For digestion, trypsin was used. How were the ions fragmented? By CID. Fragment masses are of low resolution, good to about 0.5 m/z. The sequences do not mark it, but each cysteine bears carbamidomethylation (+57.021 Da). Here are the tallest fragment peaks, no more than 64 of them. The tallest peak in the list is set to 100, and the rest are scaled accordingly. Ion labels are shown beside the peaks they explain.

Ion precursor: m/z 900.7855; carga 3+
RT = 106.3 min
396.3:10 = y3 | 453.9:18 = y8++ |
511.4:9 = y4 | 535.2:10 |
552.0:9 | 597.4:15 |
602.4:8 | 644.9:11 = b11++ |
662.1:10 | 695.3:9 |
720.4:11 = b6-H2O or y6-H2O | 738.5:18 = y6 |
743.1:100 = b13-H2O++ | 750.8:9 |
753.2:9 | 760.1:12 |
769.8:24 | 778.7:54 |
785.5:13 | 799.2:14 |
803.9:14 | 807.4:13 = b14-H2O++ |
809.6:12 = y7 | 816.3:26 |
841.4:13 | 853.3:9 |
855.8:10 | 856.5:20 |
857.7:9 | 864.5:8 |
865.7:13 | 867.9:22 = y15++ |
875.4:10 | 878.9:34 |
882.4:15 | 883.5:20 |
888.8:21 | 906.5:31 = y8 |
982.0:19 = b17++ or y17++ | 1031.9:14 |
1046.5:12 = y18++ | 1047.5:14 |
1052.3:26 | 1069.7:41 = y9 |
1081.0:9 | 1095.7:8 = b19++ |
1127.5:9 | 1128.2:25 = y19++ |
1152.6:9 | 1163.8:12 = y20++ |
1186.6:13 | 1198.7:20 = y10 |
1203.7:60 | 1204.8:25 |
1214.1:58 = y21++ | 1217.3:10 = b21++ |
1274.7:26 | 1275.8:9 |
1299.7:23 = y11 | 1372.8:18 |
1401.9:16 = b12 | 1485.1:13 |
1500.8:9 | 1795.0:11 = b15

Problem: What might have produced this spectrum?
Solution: ICTAYELDGK[+8.0142]EITEYPANLDQLK[+8.0142] (prob. 99%)

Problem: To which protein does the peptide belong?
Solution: Adenylosuccinate synthetase (purA, P65884), residues 342 to 364.